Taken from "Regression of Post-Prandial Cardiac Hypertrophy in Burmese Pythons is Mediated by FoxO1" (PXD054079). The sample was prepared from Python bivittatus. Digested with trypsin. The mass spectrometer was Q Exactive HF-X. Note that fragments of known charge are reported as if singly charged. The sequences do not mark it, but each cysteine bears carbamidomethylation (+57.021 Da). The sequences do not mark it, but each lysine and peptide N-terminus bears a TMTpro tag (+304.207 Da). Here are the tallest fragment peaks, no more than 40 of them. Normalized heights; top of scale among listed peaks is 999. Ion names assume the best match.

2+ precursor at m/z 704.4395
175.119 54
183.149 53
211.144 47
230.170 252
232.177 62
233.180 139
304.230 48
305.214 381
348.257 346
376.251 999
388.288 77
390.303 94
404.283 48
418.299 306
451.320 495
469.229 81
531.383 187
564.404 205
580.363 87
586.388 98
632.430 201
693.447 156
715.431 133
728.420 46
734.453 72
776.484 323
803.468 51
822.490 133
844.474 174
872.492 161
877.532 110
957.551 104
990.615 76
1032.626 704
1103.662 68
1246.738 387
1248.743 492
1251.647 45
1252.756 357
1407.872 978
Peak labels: 451.32 (y1), 564.40 (y2), 693.45 (y3), 822.49 (y4), 1032.63 (y6), 376.25 (b1), 586.39 (b3), 715.43 (b4), 844.47 (b5), 957.55 (b6), 348.26 (a1), 1407.87 (precursor), 183.15 (int. PL-28), 211.14 (int. PL), 469.23 (int. PLEE), 305.21 (cleaved tag)
Proposed sequence: APLEELK
Confidence: very high
Formula: C52[13C]14H112N10[15N]4O18
Precursor error: +1.0 ppm
Backbone bonds with an ion: 5 of 6
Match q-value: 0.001
Source protein: Pre-B-cell leukemia transcription factor-interacting protein 1 (PBXIP1, A0A9F2RAF1)
Protein positions: 395-401
Organism: Python bivittatus